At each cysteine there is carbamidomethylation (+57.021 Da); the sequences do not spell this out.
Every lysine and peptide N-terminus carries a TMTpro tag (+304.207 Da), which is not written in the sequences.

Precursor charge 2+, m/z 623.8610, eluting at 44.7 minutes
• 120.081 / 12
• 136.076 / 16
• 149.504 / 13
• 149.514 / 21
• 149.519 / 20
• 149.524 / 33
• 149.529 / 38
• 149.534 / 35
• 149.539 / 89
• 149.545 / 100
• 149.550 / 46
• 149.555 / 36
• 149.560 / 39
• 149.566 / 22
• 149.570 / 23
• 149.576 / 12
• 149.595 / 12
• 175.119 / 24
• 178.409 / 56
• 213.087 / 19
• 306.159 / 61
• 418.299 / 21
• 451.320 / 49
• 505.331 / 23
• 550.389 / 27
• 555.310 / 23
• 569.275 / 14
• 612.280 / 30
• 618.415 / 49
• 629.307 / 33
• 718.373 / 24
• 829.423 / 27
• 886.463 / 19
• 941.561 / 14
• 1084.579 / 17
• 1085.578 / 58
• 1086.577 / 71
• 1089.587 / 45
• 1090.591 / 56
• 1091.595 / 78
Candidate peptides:
1. LSLPPEMR (very high)
Modified residues: only the fixed ones; Formula: C49[13C]7H96N12[15N]2O15S; Theoretical neutral mass: 1245.7076 Da; Intensity explained: 20%; Bonds covered: 5 of 7; Protein's organism: Homo sapiens; Precursor neutral mass: 1245.707 Da; Residues the ladder does not order: P4-E6
Annotated peaks:
y1: 175.12
y2: 306.16
y5: 629.31
y7: 829.42
b1: 418.30
b2: 505.33
b3: 618.42
b6: 941.56
y5-NH3: 612.28

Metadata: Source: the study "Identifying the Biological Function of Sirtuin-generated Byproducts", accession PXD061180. Sample source (organism): Homo sapiens. Sample conditions: strain: HCT116; material: cell lysate; extract: soluble fraction after 48-58 °C heat gradient; multiplexed treatments: water control, O-acetyl-ADP-ribose, ADP-ribose, nicotinamide, NAD, AMP (1 mM each). The peptides result from digestion with trypsin. These are HCD spectra acquired on Orbitrap Fusion Lumos.